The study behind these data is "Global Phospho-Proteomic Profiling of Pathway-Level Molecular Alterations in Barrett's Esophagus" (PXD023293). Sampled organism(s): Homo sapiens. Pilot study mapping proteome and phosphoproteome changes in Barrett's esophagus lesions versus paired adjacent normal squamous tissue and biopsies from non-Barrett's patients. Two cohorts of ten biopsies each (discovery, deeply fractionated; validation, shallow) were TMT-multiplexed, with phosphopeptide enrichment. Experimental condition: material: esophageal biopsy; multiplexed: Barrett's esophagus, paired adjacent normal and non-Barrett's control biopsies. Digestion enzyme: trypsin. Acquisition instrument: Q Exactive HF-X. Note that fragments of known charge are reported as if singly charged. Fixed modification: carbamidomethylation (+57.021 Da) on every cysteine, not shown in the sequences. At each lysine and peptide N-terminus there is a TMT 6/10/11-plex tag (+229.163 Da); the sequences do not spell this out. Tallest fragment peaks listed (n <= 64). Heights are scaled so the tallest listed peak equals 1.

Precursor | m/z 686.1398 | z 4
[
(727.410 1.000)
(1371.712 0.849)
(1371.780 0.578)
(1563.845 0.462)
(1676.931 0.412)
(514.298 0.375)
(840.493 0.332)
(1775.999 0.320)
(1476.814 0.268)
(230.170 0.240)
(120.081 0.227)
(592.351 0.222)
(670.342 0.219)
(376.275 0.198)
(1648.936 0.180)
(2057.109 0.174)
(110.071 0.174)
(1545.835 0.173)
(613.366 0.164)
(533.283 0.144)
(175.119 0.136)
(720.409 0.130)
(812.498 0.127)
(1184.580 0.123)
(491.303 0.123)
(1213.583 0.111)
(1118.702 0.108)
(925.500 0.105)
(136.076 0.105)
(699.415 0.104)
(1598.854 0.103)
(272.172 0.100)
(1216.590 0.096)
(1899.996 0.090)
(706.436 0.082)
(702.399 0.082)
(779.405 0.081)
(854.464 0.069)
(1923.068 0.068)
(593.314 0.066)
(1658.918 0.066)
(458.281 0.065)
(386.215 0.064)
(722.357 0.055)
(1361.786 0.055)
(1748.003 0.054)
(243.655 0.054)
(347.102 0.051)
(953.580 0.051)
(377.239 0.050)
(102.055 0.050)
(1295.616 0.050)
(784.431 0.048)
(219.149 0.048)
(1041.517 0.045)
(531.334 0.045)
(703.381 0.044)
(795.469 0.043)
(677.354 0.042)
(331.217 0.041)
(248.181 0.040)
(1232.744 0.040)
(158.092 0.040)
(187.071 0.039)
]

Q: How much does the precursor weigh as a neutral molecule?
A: 2740.530 Da, i.e. (m/z − 1.00728) × 4.

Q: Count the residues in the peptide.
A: Residue count: 18.

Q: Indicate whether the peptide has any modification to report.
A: No, none to report.

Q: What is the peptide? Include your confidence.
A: TTVMVKNEDSLVFVQTDK
Certainty: 99%

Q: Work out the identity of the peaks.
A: 102.055 -> Imm-E | 120.081 -> Imm-F | 230.170 -> cleaved tag | 331.217 -> b_1 | 376.275 -> y_1 | 491.303 -> y_2 | 531.334 -> b_3 | 592.351 -> y_3 | 702.399 -> y_4-H2O | 703.381 -> y_4-NH3 | 720.409 -> y_4 | 1118.702 -> b_6 | 1232.744 -> b_7 | 1361.786 -> b_8 | 1476.814 -> b_9 | 1545.835 -> b_10-H2O | 1563.845 -> b_10 | 1648.936 -> a_11 | 1658.918 -> b_11-H2O | 1676.931 -> b_11 | 1748.003 -> a_12 | 1775.999 -> b_12 | 1923.068 -> b_13

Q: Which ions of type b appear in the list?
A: b1, b3, b6, b7, b8, b9, b10, b11, b12 and b13.